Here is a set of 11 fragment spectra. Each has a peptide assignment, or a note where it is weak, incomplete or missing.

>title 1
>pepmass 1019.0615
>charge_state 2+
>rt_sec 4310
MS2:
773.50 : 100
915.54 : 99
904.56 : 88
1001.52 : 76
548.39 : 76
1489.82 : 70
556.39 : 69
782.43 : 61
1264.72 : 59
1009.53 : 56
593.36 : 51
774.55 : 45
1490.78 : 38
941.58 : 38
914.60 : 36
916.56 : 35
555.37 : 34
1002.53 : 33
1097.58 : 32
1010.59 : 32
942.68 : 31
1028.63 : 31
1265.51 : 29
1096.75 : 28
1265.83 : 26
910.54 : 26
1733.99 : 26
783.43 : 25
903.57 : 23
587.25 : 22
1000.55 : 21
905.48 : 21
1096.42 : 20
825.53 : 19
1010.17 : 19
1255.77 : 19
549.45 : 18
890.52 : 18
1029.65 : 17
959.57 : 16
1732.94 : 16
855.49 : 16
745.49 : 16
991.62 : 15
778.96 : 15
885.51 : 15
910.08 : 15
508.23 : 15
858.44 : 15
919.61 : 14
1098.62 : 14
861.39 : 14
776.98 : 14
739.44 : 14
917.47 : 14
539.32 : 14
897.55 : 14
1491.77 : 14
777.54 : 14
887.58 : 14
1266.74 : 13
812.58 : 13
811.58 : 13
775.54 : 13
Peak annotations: y2 +PK[iTRAQ8plex] = 548.39, y5 +PGA = 773.50, y7 +PA = 941.58, y8 +S = 1028.63, y10 +QV = 1255.77, b2 +[iTRAQ8plex]-AY = 539.32, b4 +QD = 782.43, b5 +Q = 910.54, b6 +V = 1009.53, b9 +SPA = 1264.72, b12 +PGA = 1489.82, b6-H2O = 991.62, precursor-H2O(2+) = 1010.17, y2 13C = 549.45, y5 13C = 774.55, b4 13C = 783.43, y8 13C = 1029.65, b12 13C = 1490.78
Possible peptides:
1. [iTRAQ8plex]-AYQDQVSPAPGAPK[iTRAQ8plex] (prob. 99%)

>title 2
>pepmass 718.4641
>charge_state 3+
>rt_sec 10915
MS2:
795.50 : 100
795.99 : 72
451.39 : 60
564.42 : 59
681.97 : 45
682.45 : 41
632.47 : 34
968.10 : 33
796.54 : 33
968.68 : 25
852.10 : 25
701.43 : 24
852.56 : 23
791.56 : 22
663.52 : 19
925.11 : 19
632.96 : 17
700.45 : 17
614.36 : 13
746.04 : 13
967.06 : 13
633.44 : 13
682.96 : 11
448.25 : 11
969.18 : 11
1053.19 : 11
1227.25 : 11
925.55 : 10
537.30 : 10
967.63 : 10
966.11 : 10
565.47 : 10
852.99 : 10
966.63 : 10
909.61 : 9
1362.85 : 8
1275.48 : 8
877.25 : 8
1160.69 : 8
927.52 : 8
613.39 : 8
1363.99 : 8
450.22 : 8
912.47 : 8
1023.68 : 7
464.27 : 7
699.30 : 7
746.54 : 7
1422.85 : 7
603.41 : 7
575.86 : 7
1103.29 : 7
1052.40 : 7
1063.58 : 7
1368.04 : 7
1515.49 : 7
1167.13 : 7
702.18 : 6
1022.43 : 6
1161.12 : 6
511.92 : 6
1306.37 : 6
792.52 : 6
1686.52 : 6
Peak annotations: y1 +K[iTRAQ8plex] = 451.39, y2 +L = 564.42, y3 +V = 663.52, y4 +Q = 791.56, b5 = 909.61, b6(2+) +I = 511.92, b7(2+) +Q = 575.86, b8(2+) +L = 632.47, b9 +V = 1362.85, b9(2+) = 681.97, b10(2+) +Q = 746.04, b11(2+) +V = 795.50, b12(2+) +L = 852.10, y2 13C = 565.47, y4 13C = 792.52, b9 13C = 1363.99
Possible peptides:
1. [iTRAQ8plex]-LSQYLIQLVQVLK[iTRAQ8plex] (prob. 45%)
2. [iTRAQ8plex]-LSQYLLQLVQVLK[iTRAQ8plex] (prob. 45%)
Leucine and isoleucine cannot be told apart here.

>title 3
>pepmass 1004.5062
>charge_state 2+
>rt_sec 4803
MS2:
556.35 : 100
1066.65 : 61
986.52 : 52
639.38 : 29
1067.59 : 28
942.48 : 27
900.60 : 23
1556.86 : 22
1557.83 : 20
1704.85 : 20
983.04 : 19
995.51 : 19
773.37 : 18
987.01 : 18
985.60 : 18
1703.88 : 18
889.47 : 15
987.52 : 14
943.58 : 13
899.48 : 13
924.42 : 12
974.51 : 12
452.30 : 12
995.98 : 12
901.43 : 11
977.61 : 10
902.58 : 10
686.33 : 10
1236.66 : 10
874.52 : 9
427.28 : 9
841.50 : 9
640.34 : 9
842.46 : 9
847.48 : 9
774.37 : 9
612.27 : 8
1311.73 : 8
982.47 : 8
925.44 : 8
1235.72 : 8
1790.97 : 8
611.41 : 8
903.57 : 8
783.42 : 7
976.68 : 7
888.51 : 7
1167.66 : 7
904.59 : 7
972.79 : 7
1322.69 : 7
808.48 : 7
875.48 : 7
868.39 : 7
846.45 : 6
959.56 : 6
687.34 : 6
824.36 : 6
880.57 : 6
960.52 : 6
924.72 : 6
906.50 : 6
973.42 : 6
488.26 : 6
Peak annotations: y4 = 488.26, y6 +PT = 686.33, y7 +S = 773.37, y10 +PPV = 1066.65, y11 +T = 1167.66, y13 +GS = 1311.73, y16 +GST = 1556.86, b1 +[iTRAQ8plex]-F = 452.30, b6 = 841.50, b7 +T = 942.48, b10 +PPV = 1235.72, b11 +S = 1322.69, y12-H2O = 1236.66, b7-H2O = 924.42, precursor-H2O(2+) = 995.51, y7 13C = 774.37, b7 13C = 943.58, y10 13C = 1067.59, y16 13C = 1557.83
Possible peptides:
1. [iTRAQ8plex]-FGSTGSTPPVSPTPSER (prob. 99%)

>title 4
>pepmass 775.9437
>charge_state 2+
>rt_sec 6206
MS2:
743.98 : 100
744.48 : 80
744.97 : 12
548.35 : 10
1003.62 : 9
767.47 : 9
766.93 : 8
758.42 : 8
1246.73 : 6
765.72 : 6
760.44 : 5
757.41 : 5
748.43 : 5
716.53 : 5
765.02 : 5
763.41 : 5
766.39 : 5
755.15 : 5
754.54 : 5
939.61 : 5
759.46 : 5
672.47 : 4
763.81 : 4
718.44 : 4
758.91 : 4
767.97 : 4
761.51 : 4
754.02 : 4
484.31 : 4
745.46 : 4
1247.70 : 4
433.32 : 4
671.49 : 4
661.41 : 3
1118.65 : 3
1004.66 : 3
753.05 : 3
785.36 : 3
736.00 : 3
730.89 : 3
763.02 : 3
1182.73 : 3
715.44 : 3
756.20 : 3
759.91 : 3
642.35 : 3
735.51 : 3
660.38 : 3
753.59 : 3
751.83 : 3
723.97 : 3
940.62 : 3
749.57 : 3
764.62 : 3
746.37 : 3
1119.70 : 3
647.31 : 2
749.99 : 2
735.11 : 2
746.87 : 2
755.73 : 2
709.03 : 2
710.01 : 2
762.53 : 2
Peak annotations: y5 = 642.35, y8 +M[Oxidation]LT = 1003.62, y9 +D = 1118.65, b1 +[iTRAQ8plex]-Q = 433.32, b2 +D = 548.35, b8-NH3 = 1246.73, precursor-H2O(2+) = 766.93, y9 13C = 1119.70, b8-NH3 13C = 1247.70
Possible peptides:
1. [iTRAQ8plex]-QDM[Oxidation]LTLQIIR (prob. 90%)

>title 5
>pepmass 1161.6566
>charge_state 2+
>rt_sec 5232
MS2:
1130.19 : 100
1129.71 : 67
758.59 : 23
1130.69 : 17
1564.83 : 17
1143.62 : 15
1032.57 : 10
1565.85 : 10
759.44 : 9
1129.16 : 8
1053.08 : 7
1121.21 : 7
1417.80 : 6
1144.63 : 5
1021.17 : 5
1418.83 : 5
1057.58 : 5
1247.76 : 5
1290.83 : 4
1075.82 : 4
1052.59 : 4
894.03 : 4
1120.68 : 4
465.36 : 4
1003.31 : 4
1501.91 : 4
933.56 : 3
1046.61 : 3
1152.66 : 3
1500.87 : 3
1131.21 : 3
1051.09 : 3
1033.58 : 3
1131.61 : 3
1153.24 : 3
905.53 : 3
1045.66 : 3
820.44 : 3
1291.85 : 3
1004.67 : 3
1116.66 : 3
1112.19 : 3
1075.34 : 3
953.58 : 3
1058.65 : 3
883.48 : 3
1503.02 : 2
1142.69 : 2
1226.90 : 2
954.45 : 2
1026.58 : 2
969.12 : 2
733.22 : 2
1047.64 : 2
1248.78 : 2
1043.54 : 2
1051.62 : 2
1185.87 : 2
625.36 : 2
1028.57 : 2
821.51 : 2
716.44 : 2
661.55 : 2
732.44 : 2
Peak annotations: y3 +PLK[iTRAQ8plex] = 661.55, y4 +P = 758.59, y7 +GIM[Oxidation] = 1075.82, y9 +SQ = 1290.83, b4 = 820.44, b5 +L = 933.56, b6 +V = 1032.57, b8 +SQ = 1247.76, b10 +GI = 1417.80, b11 +M[Oxidation] = 1564.83, a6 = 1004.67, y4 13C = 759.44, b6 13C = 1033.58, b8 13C = 1248.78, y9 13C = 1291.85, b10 13C = 1418.83, b11 13C = 1565.85
Possible peptides:
1. [iTRAQ8plex]-TREELVSQGIM[Oxidation]PPLK[iTRAQ8plex] (prob. 99%)

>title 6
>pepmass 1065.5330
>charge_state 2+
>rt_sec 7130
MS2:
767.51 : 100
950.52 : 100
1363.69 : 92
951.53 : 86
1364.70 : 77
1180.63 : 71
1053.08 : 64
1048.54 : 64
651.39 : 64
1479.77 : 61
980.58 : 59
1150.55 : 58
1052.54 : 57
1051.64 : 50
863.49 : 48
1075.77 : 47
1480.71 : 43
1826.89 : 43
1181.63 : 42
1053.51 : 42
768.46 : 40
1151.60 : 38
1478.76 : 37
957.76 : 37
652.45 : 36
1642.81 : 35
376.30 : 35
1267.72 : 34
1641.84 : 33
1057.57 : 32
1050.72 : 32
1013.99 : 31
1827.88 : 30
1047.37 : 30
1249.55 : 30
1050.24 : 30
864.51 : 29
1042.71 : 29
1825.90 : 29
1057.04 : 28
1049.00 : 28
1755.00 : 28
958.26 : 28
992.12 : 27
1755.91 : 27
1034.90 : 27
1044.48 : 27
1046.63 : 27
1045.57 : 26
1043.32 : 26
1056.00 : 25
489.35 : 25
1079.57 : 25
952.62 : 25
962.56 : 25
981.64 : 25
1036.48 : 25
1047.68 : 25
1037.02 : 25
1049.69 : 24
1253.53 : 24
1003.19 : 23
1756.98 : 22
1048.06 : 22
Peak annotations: y5 = 651.39, y7 +PD = 863.49, y8 +S = 950.52, y9 +E = 1079.57, y10 +A = 1150.55, y11 +V = 1249.55, y12 +N = 1363.69, y13 +D = 1478.76, y14 +Y = 1641.84, y15 +L = 1755.00, b1 +[iTRAQ8plex]-A = 376.30, b2 +L = 489.35, b4 +YD = 767.51, b6 +NV = 980.58, b7 +A = 1051.64, b8 +E = 1180.63, b9 +S = 1267.72, b11 +PD = 1479.77, b6-H2O = 962.56, b4 13C = 768.46, b6 13C = 981.64, y10 13C = 1151.60, b8 13C = 1181.63, b11 13C = 1480.71, y14 13C = 1642.81, y15 13C = 1755.91
Possible peptides:
1. [iTRAQ8plex]-ALYDNVAESPDELSFR (prob. 99%)

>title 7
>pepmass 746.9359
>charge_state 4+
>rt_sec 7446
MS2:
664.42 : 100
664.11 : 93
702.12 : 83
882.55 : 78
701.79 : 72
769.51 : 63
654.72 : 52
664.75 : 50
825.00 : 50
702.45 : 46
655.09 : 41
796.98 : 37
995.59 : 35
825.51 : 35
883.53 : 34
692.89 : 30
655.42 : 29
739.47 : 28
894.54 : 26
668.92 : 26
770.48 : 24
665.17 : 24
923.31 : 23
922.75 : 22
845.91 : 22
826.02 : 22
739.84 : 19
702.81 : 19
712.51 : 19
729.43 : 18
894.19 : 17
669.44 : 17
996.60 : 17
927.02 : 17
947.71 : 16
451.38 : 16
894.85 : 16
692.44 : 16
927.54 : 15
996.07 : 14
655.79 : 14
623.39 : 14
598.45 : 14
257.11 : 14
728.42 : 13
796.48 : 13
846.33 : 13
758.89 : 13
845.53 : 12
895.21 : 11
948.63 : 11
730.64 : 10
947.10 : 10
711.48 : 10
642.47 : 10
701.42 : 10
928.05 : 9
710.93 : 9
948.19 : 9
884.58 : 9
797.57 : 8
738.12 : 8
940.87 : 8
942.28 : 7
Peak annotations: y1 +K[iTRAQ8plex] = 451.38, y2 +F = 598.45, y3 +N = 712.51, y4 +G = 769.51, y5 +L = 882.55, y6 +I = 995.59, y9(2+) +FGH = 668.92, y14(3+) = 654.72, b6(2+) = 642.47, b9(2+) +HID = 825.00, b11(2+) +FG = 927.02, b12(3+) +H = 664.42, y4 13C = 770.48, y5 13C = 883.53
Possible peptides:
1. [iTRAQ8plex]-K[iTRAQ8plex]TGQLFHIDFGHILGNFK[iTRAQ8plex] (prob. 99%)

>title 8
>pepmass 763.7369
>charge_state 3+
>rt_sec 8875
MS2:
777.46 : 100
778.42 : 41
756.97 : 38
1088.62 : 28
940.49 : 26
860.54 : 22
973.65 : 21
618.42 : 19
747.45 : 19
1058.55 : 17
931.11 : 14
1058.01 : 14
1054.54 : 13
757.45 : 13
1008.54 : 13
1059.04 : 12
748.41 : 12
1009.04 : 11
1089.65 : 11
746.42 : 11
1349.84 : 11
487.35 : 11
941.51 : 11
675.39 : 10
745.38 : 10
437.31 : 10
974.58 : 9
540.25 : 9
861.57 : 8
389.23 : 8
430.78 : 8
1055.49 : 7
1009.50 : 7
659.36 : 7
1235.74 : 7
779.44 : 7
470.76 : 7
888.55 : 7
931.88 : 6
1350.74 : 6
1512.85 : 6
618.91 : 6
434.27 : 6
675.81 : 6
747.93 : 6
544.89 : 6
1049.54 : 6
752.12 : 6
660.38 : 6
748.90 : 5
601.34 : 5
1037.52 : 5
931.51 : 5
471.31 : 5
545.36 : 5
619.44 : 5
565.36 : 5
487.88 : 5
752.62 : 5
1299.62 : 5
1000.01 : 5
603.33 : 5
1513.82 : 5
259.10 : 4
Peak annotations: y3 +YVR = 437.31, y4 +Q = 565.36, y6 +PD = 777.46, y6(2+) = 389.23, y7 +Y = 940.49, y7(2+) = 470.76, y8 +N = 1054.54, y9(2+) +F = 601.34, b1 +[iTRAQ8plex]-E = 434.27, b3 +AL = 618.42, b4 +E = 747.45, b5 +L = 860.54, b6 +L = 973.65, b7 +D = 1088.62, b8 +F = 1235.74, b9 +N = 1349.84, b9(2+) = 675.39, b10 +Y = 1512.85, b10(2+) = 756.97, b14(2+) = 1008.54, b15(2+) +V = 1058.01, y8-NH3 = 1037.52, y10-NH3 = 1299.62, b2-H2O = 487.35, b10-H2O(2+) = 747.93, y6 13C = 778.42, b5 13C = 861.57, y7 13C = 941.51, b6 13C = 974.58, y8 13C = 1055.49, b7 13C = 1089.65, b9 13C = 1350.74, b10 13C = 1513.82
Possible peptides:
1. [iTRAQ8plex]-EALELLDFNYPDQYVR (prob. 90%)

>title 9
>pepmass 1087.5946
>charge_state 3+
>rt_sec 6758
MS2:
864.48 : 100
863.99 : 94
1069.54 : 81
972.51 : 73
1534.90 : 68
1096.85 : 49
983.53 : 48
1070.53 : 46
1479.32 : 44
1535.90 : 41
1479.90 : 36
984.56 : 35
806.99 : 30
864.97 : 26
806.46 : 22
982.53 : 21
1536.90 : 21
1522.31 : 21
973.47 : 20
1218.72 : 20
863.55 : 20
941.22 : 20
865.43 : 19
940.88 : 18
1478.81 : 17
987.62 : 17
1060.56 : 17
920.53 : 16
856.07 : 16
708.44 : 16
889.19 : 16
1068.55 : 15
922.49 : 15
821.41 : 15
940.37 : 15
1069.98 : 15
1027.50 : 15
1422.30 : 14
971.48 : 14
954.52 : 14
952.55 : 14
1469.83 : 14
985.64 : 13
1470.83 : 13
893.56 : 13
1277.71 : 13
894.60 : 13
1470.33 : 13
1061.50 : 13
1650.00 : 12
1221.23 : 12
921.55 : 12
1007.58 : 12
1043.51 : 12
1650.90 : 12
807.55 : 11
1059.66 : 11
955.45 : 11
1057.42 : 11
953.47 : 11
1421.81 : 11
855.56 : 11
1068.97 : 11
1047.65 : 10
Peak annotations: y4 = 708.44, y5 +L = 821.41, y6 +V = 920.53, y12 = 1534.90, y13 +D = 1650.00, y21(2+) = 1421.81, b5 = 864.48, b9(2+) = 806.46, b10(2+) +D = 863.99, b7-NH3 = 1047.65, b8-NH3 = 1479.90, y6 13C = 921.55, y12 13C = 1535.90, y13 13C = 1650.90
Possible peptides:
1. [iTRAQ8plex]-NGFIQSLK[iTRAQ8plex]DDPSQSTNVLGEAK[iTRAQ8plex] (prob. 90%)

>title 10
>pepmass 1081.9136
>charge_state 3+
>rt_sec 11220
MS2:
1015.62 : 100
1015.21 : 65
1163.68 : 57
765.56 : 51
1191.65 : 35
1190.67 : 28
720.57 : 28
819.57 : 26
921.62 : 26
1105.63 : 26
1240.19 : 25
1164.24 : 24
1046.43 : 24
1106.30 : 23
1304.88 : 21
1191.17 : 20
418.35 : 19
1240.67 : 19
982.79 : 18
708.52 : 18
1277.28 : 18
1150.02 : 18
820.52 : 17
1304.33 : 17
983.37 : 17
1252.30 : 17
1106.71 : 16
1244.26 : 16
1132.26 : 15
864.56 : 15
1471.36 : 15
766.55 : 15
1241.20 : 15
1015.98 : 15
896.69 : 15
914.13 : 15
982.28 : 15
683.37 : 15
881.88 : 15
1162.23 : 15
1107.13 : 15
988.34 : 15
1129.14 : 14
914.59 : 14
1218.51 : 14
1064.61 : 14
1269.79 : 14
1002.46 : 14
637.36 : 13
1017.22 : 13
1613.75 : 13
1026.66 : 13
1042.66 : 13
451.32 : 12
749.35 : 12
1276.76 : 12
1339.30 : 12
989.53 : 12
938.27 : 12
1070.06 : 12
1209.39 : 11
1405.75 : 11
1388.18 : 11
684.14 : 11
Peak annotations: y1 +K[iTRAQ8plex] = 451.32, y3 +SV = 637.36, y4 +A = 708.52, y5 +G = 765.56, y6 +V = 864.56, y7 +G = 921.62, b1 +[iTRAQ8plex]-L = 418.35, b4 +PSF = 749.35, b16(2+) = 1070.06, b18(2+) +AL = 1162.23, b19(2+) +G = 1190.67, b20(2+) +V = 1240.19, b22(2+) +GA = 1304.33, b14-H2O(2+) = 914.13, b17(2+) or y9 = 1105.63, y5 13C = 766.55
Possible peptides:
1. [iTRAQ8plex]-LPSFSSSYTELQSIMYALGVGASVK[iTRAQ8plex] (prob. 90%)

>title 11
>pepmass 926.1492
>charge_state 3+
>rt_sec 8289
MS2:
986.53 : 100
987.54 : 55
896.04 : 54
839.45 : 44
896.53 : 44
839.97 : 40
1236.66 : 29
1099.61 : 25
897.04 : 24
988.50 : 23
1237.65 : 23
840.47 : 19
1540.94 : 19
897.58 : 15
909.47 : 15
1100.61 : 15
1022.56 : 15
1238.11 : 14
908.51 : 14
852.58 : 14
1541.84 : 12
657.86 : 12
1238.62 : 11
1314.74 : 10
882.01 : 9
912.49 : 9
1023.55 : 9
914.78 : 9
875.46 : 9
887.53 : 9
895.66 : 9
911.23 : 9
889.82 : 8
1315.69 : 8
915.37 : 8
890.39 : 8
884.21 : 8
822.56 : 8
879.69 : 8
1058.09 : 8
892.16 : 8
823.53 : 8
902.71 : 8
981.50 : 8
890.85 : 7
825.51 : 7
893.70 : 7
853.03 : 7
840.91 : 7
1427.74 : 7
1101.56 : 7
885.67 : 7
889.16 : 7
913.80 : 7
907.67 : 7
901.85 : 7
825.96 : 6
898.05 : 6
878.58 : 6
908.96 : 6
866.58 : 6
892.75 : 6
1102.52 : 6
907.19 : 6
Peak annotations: y8 = 986.53, y9 +L = 1099.61, y10 +H = 1236.66, b5 = 875.46, b6 +F = 1022.56, b8 +YE = 1314.74, b9 +I = 1427.74, b10 +L = 1540.94, b11(2+) +H = 839.45, b12(2+) +L = 896.04, b15(2+) +PNL = 1058.09, b18(2+) +TEE = 1238.11, y8 13C = 987.54, b6 13C = 1023.55, y9 13C = 1100.61, b8 13C = 1315.69, b10 13C = 1541.84
Possible peptides:
1. [iTRAQ8plex]-EQQNAFYEILHLPNLTEEQR (prob. 99%)

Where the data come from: Source organism: Mus musculus. The study asks which proteins bind neuronal PI3K in response to astrocyte-secreted signals. Digestion protease: trypsin. Fragmentation: CID; instrument: Orbitrap Fusion. Fragment m/z values are accurate only to about 0.5.